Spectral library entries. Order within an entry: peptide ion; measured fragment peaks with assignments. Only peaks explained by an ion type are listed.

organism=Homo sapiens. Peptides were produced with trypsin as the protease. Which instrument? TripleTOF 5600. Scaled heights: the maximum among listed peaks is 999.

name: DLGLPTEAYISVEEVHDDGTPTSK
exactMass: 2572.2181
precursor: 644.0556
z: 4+
MZ: [86.095,110.070,136.074,201.123,229.115,259.094,286.141,358.161,399.224,432.248,590.311,593.271,648.782,657.806,707.338,725.670,750.845,797.410,807.390,820.360,888.929,939.414,957.431,988.961,1314.591]
intensity: [432,215,248,999,461,160,742,172,237,460,203,137,130,214,150,150,687,333,225,245,287,180,763,158,191]
label: ["L/I immonium","H immonium","Y immonium","a2","b2","EE internal","b3","VEE internal","b4","y4","y6","y11(2+)","y12-H2O(2+)","y12(2+)","y13(2+)","y20(3+)","y14(2+)","b8","y15(2+)","y8","y16(2+)","y9-H2O","y9","y18(2+)","y12"]
Conf.: 0.99